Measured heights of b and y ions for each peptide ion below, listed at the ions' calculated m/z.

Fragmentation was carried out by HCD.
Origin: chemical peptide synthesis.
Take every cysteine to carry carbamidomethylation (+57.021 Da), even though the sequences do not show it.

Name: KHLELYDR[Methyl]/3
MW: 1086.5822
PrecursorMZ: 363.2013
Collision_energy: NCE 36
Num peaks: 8
189.135 100 y1
266.161 16 b2
304.162 53 y2
379.245 8 b3
467.225 58 y3
508.288 5 b4
580.309 13 y4
709.352 3 y5

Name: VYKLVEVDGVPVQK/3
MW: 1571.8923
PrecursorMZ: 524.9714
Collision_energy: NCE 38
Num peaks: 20
147.113 17 y1
236.150 17 y4++
263.139 5 b2
275.171 28 y2
366.718 1 b6++
374.240 10 y3
391.234 4 b3
471.293 100 y4
504.318 12 b4
570.361 3 y5
603.386 6 b5
627.382 11 y6
732.429 11 b6
742.409 13 y7
831.497 1 b7
841.478 3 y8
970.520 1 y9
1003.546 2 b9
1069.589 1 y10
1182.673 1 y11

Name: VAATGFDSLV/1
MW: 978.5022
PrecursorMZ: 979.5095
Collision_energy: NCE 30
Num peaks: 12
171.113 94 b2
231.170 12 y2
242.150 91 b3
343.198 88 b4
400.219 84 b5
547.287 75 b6
580.298 19 y5
662.314 100 b7
738.367 41 y7
749.346 93 b8
809.404 28 y8
862.430 34 b9

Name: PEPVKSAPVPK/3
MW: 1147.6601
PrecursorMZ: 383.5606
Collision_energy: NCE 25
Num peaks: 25
147.113 13 y1
220.647 19 y4++
227.103 60 b2
244.166 100 y2
256.166 2 y5++
276.163 2 b5++
319.679 5 b6++
324.155 8 b3
343.234 4 y3
355.198 17 b7++
363.729 6 y7++
403.724 6 b8++
413.263 4 y8++
423.224 17 b4
440.287 31 y4
453.258 9 b9++
461.790 69 y9++
511.324 8 y5
526.311 4 y10++
551.319 5 b5
598.356 27 y6
709.388 4 b7
726.451 16 y7
825.519 3 y8
905.509 2 b9

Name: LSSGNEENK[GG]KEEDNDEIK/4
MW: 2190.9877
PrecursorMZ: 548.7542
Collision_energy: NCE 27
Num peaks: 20
147.113 15 y1
201.123 31 b2
260.197 12 y2
444.213 5 b11+++
504.266 8 y4
618.309 23 y5
635.620 24 y15+++
664.631 88 y16+++
681.331 11 y10++
693.642 100 y17+++
733.336 14 y6
738.352 23 y11++
802.874 24 y12++
862.379 19 y7
867.395 16 y13++
902.385 6 b15++
924.416 12 y14++
952.927 23 y15++
966.906 6 b16++
991.421 12 y8

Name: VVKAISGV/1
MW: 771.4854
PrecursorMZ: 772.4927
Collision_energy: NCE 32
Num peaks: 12
175.108 1 y2
199.144 9 b2
262.140 9 y3
327.239 21 b3
375.224 2 y4
398.276 100 b4
446.261 3 y5
511.360 46 b5
574.356 40 y6
598.392 18 b6
655.414 8 b7
673.424 7 y7

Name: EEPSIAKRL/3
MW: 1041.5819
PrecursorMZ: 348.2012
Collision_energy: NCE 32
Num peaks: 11
132.102 1 y1
244.171 6 y4++
259.092 2 b2
288.203 9 y2
300.713 7 y5++
344.229 22 y6++
392.756 28 y7++
416.298 20 y3
487.335 100 y4
600.419 40 y5
687.451 96 y6

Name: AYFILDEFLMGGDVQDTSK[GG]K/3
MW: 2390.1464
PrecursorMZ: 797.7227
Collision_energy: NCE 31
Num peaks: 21
147.113 6 y1
235.108 72 b2
382.176 60 b3
389.251 8 y2
476.283 12 y3
495.260 12 b4
577.330 23 y4
640.301 11 y11++
692.357 34 y5
696.843 6 y12++
820.416 26 y6
852.414 8 b7
892.412 8 y15++
919.484 21 y7
948.954 10 y16++
1005.496 6 y17++
1034.511 14 y8
1091.533 28 y9
1148.554 100 y10
1279.595 73 y11
1392.679 25 y12

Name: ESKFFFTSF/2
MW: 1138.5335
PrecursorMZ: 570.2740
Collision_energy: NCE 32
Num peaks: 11
166.086 100 y1
253.118 83 y2
345.177 4 b3
354.166 6 y3
492.245 8 b4
639.314 9 b5
786.382 7 b6
887.430 5 b7
923.466 5 y7
974.462 2 b8
1010.498 2 y8

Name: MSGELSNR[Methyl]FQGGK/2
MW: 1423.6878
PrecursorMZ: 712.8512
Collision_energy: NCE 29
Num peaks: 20
147.113 12 y1
204.134 9 y2
219.080 15 b2
261.156 56 y3
405.144 32 b4
510.783 33 y9++
536.283 9 y5
575.304 11 y10++
603.815 91 y11++
647.331 100 y12++
820.442 24 y7
889.420 10 b8
907.474 84 y8
1020.559 39 y9
1036.488 8 b9
1164.547 57 b10
1206.623 34 y11
1221.568 9 b11
1278.590 9 b12
1293.655 14 y12